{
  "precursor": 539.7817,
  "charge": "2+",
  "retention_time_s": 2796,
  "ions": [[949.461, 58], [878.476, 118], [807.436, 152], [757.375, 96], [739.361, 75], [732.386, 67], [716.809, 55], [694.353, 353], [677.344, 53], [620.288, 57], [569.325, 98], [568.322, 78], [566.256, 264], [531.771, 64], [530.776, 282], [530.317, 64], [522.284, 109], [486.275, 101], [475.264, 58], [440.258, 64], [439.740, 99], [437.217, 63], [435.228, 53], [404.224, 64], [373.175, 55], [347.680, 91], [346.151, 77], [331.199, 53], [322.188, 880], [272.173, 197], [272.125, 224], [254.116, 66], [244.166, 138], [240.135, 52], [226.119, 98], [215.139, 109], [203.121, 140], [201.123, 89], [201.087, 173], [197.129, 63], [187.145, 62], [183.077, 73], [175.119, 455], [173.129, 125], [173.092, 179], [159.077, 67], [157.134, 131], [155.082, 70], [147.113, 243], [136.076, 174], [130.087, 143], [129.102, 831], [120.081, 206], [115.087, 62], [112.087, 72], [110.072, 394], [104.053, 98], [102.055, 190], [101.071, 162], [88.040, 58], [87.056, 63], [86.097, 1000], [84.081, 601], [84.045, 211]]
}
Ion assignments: 175.119 [y1], 322.188 [y2], 437.217 [y3], 566.256 [y4], 694.353 [y5], 347.680 [y5²⁺], 807.436 [y6], 404.224 [y6²⁺], 878.476 [y7], 439.740 [y7²⁺], 475.264 [y8²⁺], 201.087 [b2], 272.125 [b3], 757.375 [b7], 183.077 [b2-H2O], 254.116 [b3-H2O], 739.361 [b7-H2O], 102.055 [a1], 173.092 [a2], 530.776 [prec-H2O²⁺], 373.175 [int(KED)], 84.045 [immonium E-H2O], 84.081 [immonium K-NH3], 86.097 [immonium L/I], 88.040 [immonium D], 112.087 [immonium R-NH3], 120.081 [immonium F]
Likeliest peptide: EAALKEDFR (0.99)
Chemical formula: C47H75N13O16
Error: +3.1 ppm
Backbone bonds with an ion: 8 of 8
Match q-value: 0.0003
Organism: Homo sapiens

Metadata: Biological source: Homo sapiens. The peptides result from digestion with trypsin. Acquisition details: instrument Q Exactive HF, fragmentation HCD.